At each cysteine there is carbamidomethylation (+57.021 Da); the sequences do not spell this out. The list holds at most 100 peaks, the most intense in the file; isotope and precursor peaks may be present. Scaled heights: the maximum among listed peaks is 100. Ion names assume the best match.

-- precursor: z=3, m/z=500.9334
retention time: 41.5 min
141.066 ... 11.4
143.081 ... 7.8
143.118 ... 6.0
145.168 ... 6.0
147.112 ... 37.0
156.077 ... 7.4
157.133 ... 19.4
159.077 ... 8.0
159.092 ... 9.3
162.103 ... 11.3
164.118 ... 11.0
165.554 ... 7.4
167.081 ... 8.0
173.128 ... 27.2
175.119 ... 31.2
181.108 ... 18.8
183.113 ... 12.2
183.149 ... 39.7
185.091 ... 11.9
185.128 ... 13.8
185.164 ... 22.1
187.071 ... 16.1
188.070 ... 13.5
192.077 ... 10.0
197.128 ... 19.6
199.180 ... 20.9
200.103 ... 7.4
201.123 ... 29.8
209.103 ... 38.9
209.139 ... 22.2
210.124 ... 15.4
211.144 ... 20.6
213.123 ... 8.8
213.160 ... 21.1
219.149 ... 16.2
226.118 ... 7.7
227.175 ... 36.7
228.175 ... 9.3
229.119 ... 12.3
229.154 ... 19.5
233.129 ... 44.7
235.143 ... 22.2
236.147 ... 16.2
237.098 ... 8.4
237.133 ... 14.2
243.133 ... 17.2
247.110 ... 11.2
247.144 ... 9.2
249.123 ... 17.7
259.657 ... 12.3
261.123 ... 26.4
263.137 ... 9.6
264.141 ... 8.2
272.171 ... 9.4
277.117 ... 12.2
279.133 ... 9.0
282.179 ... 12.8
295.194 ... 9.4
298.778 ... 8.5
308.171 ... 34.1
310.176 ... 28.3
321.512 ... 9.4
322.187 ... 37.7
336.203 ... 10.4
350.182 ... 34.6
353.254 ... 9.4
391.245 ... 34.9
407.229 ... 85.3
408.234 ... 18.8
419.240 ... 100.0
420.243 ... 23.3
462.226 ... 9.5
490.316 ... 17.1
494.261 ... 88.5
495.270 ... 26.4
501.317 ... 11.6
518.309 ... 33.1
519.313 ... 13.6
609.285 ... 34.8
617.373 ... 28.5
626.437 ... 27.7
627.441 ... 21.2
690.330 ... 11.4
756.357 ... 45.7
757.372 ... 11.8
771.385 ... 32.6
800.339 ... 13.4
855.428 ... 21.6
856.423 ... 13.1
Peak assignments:
- 147.112: y1
- 226.118: b3
- 282.179: int APL
- 308.171: int AHV
- 310.176: y2
- 322.187: int LAH
- 336.203: int HVV
- 407.229: y3
- 408.234: y3 M+1
- 419.240: int PLAH
- 420.243: int PLAH M+1
- 494.261: y4
- 518.309: int PLAHV
- 519.313: int PLAHV M+1
- 609.285: y5
- 617.373: int PLAHVV
- 756.357: y6
- 855.428: y7
Suggested sequence: GAPLAHVVFN[Deamidated]SPYK, probability 99%
Modified residues: deamidation on N10
Molecular formula: C71H105N17O19
Intensity explained: 36%
Backbone bonds with an ion: 8 of 13
From protein: Uncharacterized protein (MMYC01_202458, A0A175WC50)
Location: 55-68
Protein's organism: Madurella mycetomatis

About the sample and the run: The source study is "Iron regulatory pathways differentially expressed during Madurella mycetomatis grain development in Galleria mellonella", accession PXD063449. The sample originates from Madurella mycetomatis. Madurella mycetomatis grain formation was studied in a Galleria mellonella larval infection model by transcriptomics. Enzyme used for proteolysis: trypsin. For these measurements the instrument was Q Exactive and fragmentation was done by HCD.